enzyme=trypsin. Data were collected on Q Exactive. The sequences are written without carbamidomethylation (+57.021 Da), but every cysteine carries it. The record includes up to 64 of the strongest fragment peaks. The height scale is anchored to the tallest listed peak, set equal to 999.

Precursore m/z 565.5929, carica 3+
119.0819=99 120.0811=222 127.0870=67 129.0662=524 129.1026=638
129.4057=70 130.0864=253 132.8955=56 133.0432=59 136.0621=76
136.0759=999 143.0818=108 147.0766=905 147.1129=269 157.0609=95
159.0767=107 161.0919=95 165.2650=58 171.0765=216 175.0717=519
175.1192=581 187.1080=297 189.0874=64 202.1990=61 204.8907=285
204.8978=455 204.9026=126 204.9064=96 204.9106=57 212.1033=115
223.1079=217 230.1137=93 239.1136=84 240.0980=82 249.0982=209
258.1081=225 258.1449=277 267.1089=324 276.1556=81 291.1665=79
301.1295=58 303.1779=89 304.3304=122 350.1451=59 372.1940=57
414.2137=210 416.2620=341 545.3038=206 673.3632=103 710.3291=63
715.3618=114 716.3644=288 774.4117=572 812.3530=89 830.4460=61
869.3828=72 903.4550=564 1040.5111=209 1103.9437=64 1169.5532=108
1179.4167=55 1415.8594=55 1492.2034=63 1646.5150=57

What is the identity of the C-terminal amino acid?
Arginine, symbol R.

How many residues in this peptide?
It has 14 residues.

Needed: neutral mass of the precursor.
Neutral mass = 3 × (m/z − 1.00728) = 1693.757 Da.

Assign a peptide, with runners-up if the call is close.
* SSTSYEHETQELQR	near certain

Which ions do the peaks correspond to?
175.12	y1
303.18	y2
416.26	y3
545.30	y4
673.36	y5
774.41	y6
903.46	y7
1040.51	y8
1169.55	y9
710.33	y11++
175.07	b2
157.06	b2-H2O
258.11	b3-H2O
147.08	a2
161.09	internal ST-CO
171.08	internal ST-H2O
189.09	internal ST
212.10	internal TQ-H2O
230.11	internal TQ
239.11	internal EH-CO
249.10	internal EH-H2O
267.11	internal EH
136.08	imm(Y)

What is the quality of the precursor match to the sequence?
The expected m/z is 565.5921, making the error +1.5 ppm.

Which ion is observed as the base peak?
The identity of the m/z 136.0759 peak is imm(Y): the immonium ion of tyrosine.

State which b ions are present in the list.
b2.